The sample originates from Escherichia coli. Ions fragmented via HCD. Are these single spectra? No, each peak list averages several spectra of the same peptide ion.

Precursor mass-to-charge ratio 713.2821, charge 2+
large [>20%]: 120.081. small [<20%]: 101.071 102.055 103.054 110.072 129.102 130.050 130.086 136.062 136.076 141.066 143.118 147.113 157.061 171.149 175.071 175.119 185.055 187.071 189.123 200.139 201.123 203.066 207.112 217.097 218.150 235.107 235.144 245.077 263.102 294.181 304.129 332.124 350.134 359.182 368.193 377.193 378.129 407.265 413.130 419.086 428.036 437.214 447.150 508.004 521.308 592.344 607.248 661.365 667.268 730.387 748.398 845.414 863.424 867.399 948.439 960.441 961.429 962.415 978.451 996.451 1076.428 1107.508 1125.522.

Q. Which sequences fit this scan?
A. DSFDDSS[Phospho]ANLFK
Certainty: 85%
Competing matches: DSFDDS[Phospho]SANLFK (15%)

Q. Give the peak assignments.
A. 120.081 -> imm F | 129.102 -> y_1-18 | 130.086 -> y_1-17 | 147.113 -> y_1 | 175.071 -> a_2 | 185.055 -> b_2-18 | 203.066 -> b_2 | 207.112 -> internal-SF-28 | 217.097 -> internal-SF-18 | 235.107 -> internal-SF | 263.102 -> internal-FD | 294.181 -> y_2 | 332.124 -> b_3-18 | 350.134 -> b_3 | 378.129 -> internal-FDD | 407.265 -> y_3 | 447.150 -> b_4-18 | 521.308 -> y_4 | 592.344 -> y_5 | 661.365 -> y_6-98 | 748.398 -> y_7-98 | 863.424 -> y_8-98 | 978.451 -> y_9-98 | 1076.428 -> y_9 | 1125.522 -> y_10-98

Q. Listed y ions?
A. y1, y2, y3, y4, y5 and y9.